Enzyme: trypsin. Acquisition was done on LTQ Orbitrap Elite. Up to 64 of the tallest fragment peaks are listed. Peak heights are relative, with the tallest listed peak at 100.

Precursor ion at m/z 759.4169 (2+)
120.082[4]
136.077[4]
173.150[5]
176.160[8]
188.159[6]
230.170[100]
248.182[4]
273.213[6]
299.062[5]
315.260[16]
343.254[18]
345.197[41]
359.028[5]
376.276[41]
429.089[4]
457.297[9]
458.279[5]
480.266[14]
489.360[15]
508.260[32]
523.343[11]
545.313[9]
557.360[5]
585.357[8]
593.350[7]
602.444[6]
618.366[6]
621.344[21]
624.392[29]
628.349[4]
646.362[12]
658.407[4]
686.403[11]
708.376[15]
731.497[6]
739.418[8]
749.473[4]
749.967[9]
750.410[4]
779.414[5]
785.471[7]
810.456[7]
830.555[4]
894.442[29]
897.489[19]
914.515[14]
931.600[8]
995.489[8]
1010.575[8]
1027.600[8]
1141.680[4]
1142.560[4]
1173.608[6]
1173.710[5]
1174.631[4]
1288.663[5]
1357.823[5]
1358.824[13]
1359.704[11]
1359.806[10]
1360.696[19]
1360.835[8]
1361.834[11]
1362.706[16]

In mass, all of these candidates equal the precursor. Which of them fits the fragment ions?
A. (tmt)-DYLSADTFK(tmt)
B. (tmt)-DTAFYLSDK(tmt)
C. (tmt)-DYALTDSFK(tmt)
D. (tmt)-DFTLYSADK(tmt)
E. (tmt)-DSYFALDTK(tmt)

Candidate A. For the b and y ions, the match counts are 15 for A, 3 for B, 7 for C, 3 for D and 3 for E.

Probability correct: 0.99
Annotation: cleaved tag at 230.170 | y1+ at 376.276 | b1+ at 345.197 | b2+ at 508.260 | y3+ at 624.392 | b6+ at 894.442 | b3+ at 621.344 | y6+ at 897.489 | b4+ at 708.376 | a2+ at 480.266 | y2+ at 523.343 | b7+ at 995.489 | y7+ at 1010.575 | y4+ at 739.418 | a3+ at 593.350 | y5+ at 810.456 | b5+ at 779.414 | prec-H2O++ at 750.410 | imm. F at 120.082 | b8+ at 1142.560 | imm. Y at 136.077